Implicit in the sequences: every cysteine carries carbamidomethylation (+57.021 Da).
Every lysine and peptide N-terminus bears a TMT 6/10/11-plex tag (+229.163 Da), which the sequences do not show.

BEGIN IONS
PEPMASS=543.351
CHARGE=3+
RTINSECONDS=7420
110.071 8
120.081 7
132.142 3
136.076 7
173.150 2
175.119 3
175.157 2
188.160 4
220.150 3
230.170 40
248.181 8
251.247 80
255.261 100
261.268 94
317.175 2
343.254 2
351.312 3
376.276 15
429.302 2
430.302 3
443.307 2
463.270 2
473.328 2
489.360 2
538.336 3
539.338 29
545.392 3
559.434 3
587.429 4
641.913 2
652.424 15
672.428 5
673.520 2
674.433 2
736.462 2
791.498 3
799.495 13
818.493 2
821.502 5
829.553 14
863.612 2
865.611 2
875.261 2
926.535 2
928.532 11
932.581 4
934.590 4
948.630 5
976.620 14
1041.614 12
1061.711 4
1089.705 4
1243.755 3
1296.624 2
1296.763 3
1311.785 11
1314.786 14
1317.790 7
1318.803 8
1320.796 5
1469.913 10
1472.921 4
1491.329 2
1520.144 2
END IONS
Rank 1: KLEFIYK
Reliability: 99%
Modifications: only the fixed ones
Chemical formula: C71[13C]12H133N12[15N]3O17
Calculated mass: 1627.0318 Da
Matched intensity: 31%
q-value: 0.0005
Source protein: NADH dehydrogenase (Ubiquinone) 1 alpha subcomplex subunit 5 (MGAL_10B064617, A0A8B6FVU5)
Position in protein: 36-42
Neutral mass: 1627.031 Da
Stretches of unproven order: none
Marked peaks:
376.276 → y1
539.338 → y2
652.424 → y3
799.495 → y4
928.532 → y5
1041.614 → y6
587.429 → b1
829.553 → b3
976.620 → b4
1089.705 → b5
559.434 → a1
948.630 → a4
1061.711 → a5
120.081 → imm. F
136.076 → imm. Y
230.170 → whole tag

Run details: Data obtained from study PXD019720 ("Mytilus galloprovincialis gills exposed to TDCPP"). The sample was sourced from Mytilus galloprovincialis. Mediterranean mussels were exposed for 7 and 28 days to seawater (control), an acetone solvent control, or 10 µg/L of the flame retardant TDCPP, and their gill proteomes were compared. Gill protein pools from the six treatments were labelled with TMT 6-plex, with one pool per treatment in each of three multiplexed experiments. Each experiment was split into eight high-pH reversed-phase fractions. The proteins were cleaved with trypsin. The data come from LTQ Orbitrap Elite.